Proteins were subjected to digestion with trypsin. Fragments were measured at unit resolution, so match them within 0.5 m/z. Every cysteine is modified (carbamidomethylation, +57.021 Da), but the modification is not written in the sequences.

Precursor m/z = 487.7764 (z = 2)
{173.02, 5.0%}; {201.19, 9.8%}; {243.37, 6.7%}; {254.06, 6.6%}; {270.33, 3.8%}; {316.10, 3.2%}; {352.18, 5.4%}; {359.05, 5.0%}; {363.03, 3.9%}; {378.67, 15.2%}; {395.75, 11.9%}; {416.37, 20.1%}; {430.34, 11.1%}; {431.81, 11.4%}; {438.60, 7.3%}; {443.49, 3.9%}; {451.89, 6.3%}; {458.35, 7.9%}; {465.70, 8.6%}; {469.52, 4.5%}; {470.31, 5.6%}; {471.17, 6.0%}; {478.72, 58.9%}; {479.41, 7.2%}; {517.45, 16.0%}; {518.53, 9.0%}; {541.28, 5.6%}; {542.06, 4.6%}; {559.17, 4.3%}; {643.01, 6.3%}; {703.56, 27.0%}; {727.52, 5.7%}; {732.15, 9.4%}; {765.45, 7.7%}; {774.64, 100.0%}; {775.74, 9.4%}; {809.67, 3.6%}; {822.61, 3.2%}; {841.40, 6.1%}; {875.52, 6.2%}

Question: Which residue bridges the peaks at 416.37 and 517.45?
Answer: Subtraction gives 101.08, which matches the residue mass of threonine (T) (101.05).

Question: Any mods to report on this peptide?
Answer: No modifications to list.

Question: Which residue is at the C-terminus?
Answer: Arginine (R).

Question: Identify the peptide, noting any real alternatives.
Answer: VTAWTGLAR
Reliability: 99%

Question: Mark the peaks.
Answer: 774.64 = y7, 478.72 = precursor-H2O^2+, 703.56 = y6, 416.37 = y4, 517.45 = y5, 430.34 = a4, 201.19 = b2, 775.74 = y7 isotope, 458.35 = b4, 875.52 = y8, 541.28 = b5-H2O

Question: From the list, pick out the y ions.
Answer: y4, y5, y6, y7 and y8.

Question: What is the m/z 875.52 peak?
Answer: mz=875.52; ion=y8; description=the last 8 residues (TAWTGLAR), charge 1+

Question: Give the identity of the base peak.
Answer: It is y7 at m/z 774.64: the last 7 residues (AWTGLAR), charge 1+.

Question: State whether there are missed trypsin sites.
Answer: No site was missed.